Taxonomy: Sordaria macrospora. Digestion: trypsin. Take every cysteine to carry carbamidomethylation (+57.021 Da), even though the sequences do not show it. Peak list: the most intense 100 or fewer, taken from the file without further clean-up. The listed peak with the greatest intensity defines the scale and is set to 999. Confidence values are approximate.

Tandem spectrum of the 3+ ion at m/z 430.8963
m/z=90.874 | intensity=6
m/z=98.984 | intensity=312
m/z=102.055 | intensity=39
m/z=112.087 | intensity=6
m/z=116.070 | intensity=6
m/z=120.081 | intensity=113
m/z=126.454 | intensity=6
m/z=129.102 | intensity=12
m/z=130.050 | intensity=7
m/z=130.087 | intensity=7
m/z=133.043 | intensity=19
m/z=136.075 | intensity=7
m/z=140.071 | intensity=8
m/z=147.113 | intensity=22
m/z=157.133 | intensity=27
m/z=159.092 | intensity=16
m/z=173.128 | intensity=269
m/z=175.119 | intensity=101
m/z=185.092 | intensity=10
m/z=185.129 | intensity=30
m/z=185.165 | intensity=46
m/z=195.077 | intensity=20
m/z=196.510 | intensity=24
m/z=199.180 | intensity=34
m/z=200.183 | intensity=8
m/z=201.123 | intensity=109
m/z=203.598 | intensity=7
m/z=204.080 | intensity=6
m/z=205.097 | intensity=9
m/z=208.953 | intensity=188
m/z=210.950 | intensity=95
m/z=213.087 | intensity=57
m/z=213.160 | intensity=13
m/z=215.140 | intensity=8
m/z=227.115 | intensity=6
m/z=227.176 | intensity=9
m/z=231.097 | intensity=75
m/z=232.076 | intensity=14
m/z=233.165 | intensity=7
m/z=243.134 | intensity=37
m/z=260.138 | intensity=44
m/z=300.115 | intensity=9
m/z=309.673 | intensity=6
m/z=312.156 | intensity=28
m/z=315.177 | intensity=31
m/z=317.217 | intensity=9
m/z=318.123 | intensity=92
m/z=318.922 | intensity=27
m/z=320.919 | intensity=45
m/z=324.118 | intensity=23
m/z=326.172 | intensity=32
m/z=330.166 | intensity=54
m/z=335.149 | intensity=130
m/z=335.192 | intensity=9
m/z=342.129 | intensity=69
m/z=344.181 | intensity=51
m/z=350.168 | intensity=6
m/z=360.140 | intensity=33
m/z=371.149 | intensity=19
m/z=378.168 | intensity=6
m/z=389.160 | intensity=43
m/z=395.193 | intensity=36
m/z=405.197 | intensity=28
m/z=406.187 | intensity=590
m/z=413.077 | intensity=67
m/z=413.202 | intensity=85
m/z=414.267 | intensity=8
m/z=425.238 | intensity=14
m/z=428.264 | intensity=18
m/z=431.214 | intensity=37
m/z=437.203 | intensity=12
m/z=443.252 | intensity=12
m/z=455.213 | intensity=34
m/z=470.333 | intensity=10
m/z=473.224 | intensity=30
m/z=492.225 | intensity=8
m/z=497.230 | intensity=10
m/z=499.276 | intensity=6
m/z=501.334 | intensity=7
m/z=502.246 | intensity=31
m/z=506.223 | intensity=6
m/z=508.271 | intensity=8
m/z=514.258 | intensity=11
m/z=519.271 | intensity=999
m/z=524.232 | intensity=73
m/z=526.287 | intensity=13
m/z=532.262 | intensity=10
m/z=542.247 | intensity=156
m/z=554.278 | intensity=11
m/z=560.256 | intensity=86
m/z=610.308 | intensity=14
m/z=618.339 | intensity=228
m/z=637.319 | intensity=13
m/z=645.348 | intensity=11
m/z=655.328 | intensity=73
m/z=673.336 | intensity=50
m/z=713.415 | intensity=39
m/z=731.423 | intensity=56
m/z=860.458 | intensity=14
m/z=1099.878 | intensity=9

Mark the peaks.
| m/z | ion |
|---|---|
| 519.27 | y4 |
| 406.19 | y3 |
| 173.13 | a2 |
| 618.34 | y5 |
| 542.25 | b5-H2O |
| 335.15 | y2 |
| 201.12 | b2 |
| 175.12 | y1 |
| 318.12 | y2-NH3 |
| 560.26 | b5 |
| 413.20 | b4-H2O |
| 231.10 | ET internal |
| 655.33 | b6-H2O |
| 342.13 | ETE-H2O internal |
| 213.09 | ET-H2O internal |
| 731.42 | y6 |
| 330.17 | b3 |
| 344.18 | LET internal |
| 673.34 | b6 |
| 185.17 | LV-CO internal |
| 260.14 | y4²⁺ |
| 389.16 | y3-NH3 |
| 102.06 | imm E |
| 243.13 | LE internal |
| 360.14 | ETE internal |
| 326.17 | LET-H2O internal |
| 502.25 | y4-NH3 |
| 185.13 | LA internal |
| 473.22 | LETE internal |
| 312.16 | b3-H2O |
| 157.13 | LA-CO internal |
| 133.04 | imm C(cam) |
| 860.46 | y7 |
| 232.08 | AC internal |
| 213.16 | LV internal |
| 443.25 | TELV internal |
| 645.35 | a6 |
| 532.26 | a5 |
| 215.14 | LE-CO internal |
| 203.60 | y3²⁺ |
| 204.08 | AC-CO internal |
| 112.09 | imm R-NH3 |
| 309.67 | y5²⁺ |

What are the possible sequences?
SLETELVLACR (confident, 99%)